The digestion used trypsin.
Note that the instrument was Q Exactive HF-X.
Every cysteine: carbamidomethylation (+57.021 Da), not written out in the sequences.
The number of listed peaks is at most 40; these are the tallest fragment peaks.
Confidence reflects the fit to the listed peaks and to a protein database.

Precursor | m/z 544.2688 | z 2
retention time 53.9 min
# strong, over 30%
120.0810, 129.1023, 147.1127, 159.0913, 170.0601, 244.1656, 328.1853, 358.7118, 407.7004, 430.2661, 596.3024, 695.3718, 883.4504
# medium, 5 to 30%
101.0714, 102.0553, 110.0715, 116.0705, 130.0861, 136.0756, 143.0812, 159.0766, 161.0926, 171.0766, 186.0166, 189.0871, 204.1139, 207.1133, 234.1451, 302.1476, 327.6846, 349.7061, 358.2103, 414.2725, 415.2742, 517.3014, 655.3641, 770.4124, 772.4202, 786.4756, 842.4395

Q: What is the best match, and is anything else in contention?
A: ASSFVTQGYK (confidence 90%)

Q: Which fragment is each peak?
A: 129.1023 -> y1-H2O+ | 147.1127 -> y1+ | 596.3024 -> y5+ | 695.3718 -> y6+ | 120.0810 -> imm F | 136.0756 -> imm Y | 101.0714 -> imm Q | 130.0861 -> y1-NH3+ | 842.4395 -> y7+ | 159.0766 -> b2+